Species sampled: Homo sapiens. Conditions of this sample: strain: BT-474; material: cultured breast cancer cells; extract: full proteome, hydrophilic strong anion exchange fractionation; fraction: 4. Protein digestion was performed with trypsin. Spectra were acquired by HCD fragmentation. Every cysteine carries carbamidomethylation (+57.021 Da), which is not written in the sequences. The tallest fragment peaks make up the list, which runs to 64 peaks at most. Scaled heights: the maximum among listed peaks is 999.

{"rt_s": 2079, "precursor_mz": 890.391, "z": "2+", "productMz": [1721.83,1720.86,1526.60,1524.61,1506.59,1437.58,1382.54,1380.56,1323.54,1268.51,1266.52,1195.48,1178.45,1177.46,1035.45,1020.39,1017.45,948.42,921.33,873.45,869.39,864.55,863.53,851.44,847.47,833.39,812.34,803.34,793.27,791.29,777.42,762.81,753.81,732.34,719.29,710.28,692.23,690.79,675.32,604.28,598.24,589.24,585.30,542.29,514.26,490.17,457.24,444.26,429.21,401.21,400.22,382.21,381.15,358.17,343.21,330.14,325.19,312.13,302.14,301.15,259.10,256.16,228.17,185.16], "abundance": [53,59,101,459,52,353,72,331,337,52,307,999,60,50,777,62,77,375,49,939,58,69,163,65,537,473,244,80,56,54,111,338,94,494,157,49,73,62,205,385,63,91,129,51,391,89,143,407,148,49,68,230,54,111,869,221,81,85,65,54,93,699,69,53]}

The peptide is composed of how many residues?
Peptide length = 18 residues.

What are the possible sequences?
(carb)-LVSGGGACSDTGACTPAR
Match confidence: confident

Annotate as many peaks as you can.
343.21 -> y3, 444.26 -> y4, 604.28 -> y5, 675.32 -> y6, 732.34 -> y7, 833.39 -> y8, 948.42 -> y9, 1035.45 -> y10, 1195.48 -> y11, 598.24 -> y11++, 1266.52 -> y12, 1323.54 -> y13, 1380.56 -> y14, 690.79 -> y14++, 719.29 -> y15++, 1524.61 -> y16, 762.81 -> y16++, 812.34 -> y17++, 256.16 -> b2, 400.22 -> b4, 457.24 -> b5, 514.26 -> b6, 585.30 -> b7, 1017.45 -> y10-H2O, 1177.46 -> y11-H2O, 1178.45 -> y11-NH3, 589.24 -> y11-H2O++, 710.28 -> y15-H2O++, 1506.59 -> y16-H2O, 753.81 -> y16-H2O++, 803.34 -> y17-H2O++, 325.19 -> b3-H2O, 382.21 -> b4-H2O, 228.17 -> a2, 259.10 -> internal SGGG, 301.15 -> internal VSGG

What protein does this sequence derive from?
Protein Hook homolog 1 (HOOK1, Q9UJC3), residues 685 to 702.